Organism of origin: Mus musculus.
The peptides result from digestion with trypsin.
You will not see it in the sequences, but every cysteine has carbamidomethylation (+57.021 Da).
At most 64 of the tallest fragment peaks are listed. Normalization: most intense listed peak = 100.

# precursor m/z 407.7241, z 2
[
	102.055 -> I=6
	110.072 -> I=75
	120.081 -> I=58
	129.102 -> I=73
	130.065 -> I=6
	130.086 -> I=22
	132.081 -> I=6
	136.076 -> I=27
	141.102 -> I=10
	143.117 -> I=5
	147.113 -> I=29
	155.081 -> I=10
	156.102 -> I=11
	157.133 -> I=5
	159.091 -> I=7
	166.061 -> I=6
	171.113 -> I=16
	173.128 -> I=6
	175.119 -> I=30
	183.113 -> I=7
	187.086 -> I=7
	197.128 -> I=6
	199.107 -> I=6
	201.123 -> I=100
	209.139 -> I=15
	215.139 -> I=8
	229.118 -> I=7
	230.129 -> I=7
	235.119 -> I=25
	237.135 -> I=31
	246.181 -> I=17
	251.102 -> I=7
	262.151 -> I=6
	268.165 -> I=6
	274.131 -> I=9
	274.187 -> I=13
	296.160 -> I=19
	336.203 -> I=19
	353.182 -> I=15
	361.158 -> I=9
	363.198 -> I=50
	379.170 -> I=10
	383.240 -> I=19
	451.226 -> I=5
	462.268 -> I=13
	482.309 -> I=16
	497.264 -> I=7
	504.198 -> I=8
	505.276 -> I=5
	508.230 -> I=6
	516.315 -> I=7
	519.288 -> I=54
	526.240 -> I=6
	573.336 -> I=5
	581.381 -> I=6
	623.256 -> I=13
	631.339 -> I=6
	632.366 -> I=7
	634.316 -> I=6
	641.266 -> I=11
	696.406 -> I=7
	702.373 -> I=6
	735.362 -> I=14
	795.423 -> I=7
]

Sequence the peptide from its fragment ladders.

Precursor: m/z 407.7241; charge: 2+; neutral mass: 813.434 Da.

y fragments, read from the C-terminus, starting with one water and one proton (19.018):
y1 175.119: +156.101 = R
y2 262.151: +87.032 = S
y3 363.198: +101.047 = T
y4 462.268: +99.070 = V
y5 519.288: +57.020 = G
y6 632.366: +113.078 = L/I
Delta (MH+ - last y): 182.07 = an open gap

b series, read from the N-terminus, beginning at a proton (1.007):
b(n) 296.160: +295.153 = an open gap
b(n) 353.182: +57.022 = G

So far the sequence reads <gap 182.07>LGVTSR, with masses in place of the unread parts. L is written for L/I.

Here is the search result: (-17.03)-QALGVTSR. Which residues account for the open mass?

182.07 Da is (-17.03)-QA, whose residues add up to 182.069.
Peptide mass: 813.434 Da (calculated).

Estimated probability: 0.99
Fragment annotation: 155.081 is a2 | 175.119 is y1 | 262.151 is y2 | 268.165 is a3 | 296.160 is b3 | 353.182 is b4 | 363.198 is y3 | 462.268 is y4 | 519.288 is y5 | 632.366 is y6